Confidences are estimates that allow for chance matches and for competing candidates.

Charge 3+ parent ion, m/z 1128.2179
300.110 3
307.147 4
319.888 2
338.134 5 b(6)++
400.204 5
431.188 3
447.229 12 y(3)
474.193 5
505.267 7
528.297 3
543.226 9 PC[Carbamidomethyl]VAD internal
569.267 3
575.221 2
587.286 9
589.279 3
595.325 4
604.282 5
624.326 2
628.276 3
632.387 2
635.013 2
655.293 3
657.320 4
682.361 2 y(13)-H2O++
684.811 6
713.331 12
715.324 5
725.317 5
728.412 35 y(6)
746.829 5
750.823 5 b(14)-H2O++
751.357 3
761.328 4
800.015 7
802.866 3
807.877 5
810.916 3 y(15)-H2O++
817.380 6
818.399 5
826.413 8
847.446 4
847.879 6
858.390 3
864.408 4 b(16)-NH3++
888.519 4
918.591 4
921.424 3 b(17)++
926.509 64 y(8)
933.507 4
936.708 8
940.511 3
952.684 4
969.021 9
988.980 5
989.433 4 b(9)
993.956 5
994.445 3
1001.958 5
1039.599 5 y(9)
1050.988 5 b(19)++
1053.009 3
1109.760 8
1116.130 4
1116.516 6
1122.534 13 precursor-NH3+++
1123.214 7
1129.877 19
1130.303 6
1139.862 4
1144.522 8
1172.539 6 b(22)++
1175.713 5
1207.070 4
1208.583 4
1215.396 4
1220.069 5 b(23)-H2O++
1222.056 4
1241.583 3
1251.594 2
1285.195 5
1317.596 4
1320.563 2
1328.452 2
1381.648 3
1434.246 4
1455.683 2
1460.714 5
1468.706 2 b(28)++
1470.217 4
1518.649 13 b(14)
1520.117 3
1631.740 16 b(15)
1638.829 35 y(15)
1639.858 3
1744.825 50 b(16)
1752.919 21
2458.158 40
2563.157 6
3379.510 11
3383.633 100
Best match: STEGHYTVNENSQAILPC[Carbamidomethyl]VADGIPTPAINWK
Assignment confidence: good
Mods: carbamidomethylation on C18 | Formula: C148H228N40O49S | Calculated monoisotopic mass: 3381.6300 Da | Mass error: +0.6 ppm | Bond coverage: 11 of 30 | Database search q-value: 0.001 | Protein: Hemicentin-1 (HMCN1, Q96RW7) | Protein's organism: Homo sapiens | Precursor neutral mass: 3381.632 Da | Stretches of unproven order: S1-Y6, T7-N9, E10-A14, C18-V19, A20-G22, P24-T25, P26-I28, N29-K31

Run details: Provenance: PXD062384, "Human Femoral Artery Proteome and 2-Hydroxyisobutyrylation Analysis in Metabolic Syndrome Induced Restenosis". Taxon: Homo sapiens. The peptides come from proteins digested with trypsin. The mass spectrometer used for acquisition was timsTOF Pro. Charge deconvolution was applied to those fragments whose charge was readable.